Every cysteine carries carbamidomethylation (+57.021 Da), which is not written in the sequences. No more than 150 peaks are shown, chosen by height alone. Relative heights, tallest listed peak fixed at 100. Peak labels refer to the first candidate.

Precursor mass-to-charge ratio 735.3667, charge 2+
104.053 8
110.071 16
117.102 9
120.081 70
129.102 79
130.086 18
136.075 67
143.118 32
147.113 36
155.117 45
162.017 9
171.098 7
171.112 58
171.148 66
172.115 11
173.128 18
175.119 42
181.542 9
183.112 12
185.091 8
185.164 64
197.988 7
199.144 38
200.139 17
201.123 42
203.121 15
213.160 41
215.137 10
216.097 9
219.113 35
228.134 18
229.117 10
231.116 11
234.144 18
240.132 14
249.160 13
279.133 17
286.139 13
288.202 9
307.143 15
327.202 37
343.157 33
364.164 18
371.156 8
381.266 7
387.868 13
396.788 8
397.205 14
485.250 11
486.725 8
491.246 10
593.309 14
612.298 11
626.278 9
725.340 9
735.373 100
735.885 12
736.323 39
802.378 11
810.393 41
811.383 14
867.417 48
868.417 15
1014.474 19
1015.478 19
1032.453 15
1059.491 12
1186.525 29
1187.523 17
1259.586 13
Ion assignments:
y_1 +K 147.113
y_2 +S 234.144
y_3 +Y 397.205
y_5 +TN 612.298
y_7 +PT 810.393
y_8 +G 867.417
y_9 +F 1014.474
y_11 +GD 1186.525
b_2 +IG 171.112
y_1-H2O 129.102
y_1-NH3 130.086
a_2 143.118
int GLG 228.134
int LGD 286.139
int GLGD 343.157
imm(F) 120.081
imm(Y) 136.075
b_2 isotope 172.115
y_8 isotope 868.417
y_9 isotope 1015.478
y_11 isotope 1187.523
Sequences that fit: {"IGLGDFGPTTNYSK": "99%"}
PTMs: none | Elemental formula: C66H100N16O22 | Monoisotopic mass: 1468.7198 Da | Mass error: -0.7 ppm | Bonds covered: 9 of 13 | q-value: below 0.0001 | Precursor neutral mass: 1468.719 Da | Order not shown by the fragments: I1-G2, G4-D5, P8-T9, T10-N11

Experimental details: The sample comes from Trichoplax sp. H2. Proteins were proteolysed with trypsin. Acquired on Q Exactive with HCD.